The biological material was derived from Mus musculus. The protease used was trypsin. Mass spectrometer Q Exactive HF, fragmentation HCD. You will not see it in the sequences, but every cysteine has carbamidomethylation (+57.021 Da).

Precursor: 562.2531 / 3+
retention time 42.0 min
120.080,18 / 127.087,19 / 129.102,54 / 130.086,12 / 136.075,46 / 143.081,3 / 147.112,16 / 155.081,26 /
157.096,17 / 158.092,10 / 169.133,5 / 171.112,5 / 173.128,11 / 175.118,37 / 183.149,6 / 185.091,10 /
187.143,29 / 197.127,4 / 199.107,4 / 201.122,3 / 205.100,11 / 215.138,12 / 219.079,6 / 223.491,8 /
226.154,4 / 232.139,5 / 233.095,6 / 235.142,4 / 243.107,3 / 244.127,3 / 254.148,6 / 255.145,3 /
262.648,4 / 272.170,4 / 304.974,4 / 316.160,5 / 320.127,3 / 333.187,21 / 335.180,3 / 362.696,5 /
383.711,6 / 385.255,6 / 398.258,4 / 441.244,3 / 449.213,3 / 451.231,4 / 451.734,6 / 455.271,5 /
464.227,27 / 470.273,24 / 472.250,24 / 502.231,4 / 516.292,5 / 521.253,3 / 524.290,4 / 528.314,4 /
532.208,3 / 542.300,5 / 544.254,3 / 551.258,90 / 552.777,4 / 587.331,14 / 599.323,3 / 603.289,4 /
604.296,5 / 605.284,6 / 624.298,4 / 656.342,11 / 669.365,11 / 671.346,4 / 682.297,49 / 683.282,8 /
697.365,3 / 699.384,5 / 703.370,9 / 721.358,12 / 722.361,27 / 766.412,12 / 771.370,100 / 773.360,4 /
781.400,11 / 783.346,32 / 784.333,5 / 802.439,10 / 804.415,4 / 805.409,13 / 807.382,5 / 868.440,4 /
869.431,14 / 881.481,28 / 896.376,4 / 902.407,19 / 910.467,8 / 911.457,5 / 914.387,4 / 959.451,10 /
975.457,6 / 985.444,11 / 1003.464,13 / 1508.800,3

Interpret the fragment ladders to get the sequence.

The precursor sits at m/z 562.2531 with charge 3+, so the neutral mass is 1683.737 Da.

y-ion series, C-terminus onward, starting at 19.018 (water plus a proton):
y1 175.118: +156.100 = R
y2 232.139: +57.021 = G
y3 333.187: +101.048 = T
y4 464.227: +131.040 = M
y5 551.258: +87.031 = S
y6 682.297: +131.039 = M
y7 783.346: +101.049 = T
y8 914.387: +131.041 = M
Remaining mass between the last y ion and MH+: 770.36 = an unassigned stretch

The b ladder begins at 1.007 (a proton) and is read from the N-terminus:
b(n) 455.271: +454.264 = an unassigned stretch
b(n) 542.300: +87.029 = S
b(n) 599.323: +57.023 = G
b(n) 656.342: +57.019 = G
b(n) 771.370: +115.028 = D
b(n) 902.407: +131.037 = M
b(n) 1003.464: +101.057 = T

Putting the steps together: <454.264>SGGDMTMSMTGR. This is not a full sequence.

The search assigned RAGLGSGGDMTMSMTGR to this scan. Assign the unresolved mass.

RAGLG accounts for the 454.264 gap (calc. 454.265).
The whole peptide comes to 1683.749 Da, against 1683.737 measured.

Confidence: 99%
Peak identities: 158.092 = y1-NH3 | 175.118 = y1 | 232.139 = y2 | 262.648 = b6-H2O++ | 316.160 = y3-NH3 | 320.127 = int. TMS | 333.187 = y3 | 455.271 = b5 | 464.227 = y4 | 502.231 = b11++ | 524.290 = b6-H2O | 542.300 = b6 | 551.258 = y5 | 599.323 = b7 | 656.342 = b8 | 682.297 = y6 | 771.370 = b9 | 783.346 = y7 | 896.376 = y8-H2O | 902.407 = b10 | 914.387 = y8 | 975.457 = a11 | 985.444 = b11-H2O | 1003.464 = b11